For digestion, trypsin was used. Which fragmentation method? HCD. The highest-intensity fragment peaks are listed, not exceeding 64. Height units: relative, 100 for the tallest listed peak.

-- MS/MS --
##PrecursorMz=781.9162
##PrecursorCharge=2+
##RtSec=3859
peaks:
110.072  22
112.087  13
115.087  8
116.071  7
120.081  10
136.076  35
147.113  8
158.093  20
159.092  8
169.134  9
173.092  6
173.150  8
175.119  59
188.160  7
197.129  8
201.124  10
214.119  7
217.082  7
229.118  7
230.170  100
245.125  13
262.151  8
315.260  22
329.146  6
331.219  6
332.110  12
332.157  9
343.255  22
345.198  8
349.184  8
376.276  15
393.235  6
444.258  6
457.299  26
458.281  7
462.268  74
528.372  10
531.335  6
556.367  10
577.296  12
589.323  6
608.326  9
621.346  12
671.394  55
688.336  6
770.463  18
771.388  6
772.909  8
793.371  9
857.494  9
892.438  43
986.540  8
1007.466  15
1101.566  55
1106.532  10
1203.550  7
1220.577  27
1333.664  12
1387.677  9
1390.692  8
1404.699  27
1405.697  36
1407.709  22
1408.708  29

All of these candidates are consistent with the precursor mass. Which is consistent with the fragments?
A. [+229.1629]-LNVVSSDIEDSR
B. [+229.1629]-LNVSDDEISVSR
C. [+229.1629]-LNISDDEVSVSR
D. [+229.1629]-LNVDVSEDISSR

D. Totals of matched b and y ions: 8 for A, 8 for B, 6 for C and 18 for D.

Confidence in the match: 0.99
Peak annotations:
230.17  intact tag
462.27  y(4)
175.12  y(1)
671.39  b(4)
1101.57  b(8)
892.44  y(8)
1220.58  y(11)
457.30  b(2)
343.26  b(1)
315.26  a(1)
158.09  y(1)-NH3
770.46  b(5)
1007.47  y(9)
245.13  y(2)-NH3
112.09  imm. R-NH3
577.30  y(5)
332.11  SED internal
201.12  IS internal
556.37  b(3)
1106.53  y(10)
528.37  a(3)
857.49  b(6)
332.16  y(3)-NH3
793.37  y(7)
986.54  b(7)
772.91  p-H2O++
349.18  y(3)
262.15  y(2)
217.08  SE internal
1203.55  y(11)-NH3
214.12  NV internal
229.12  DI internal
329.15  NVD internal
444.26  y(4)-H2O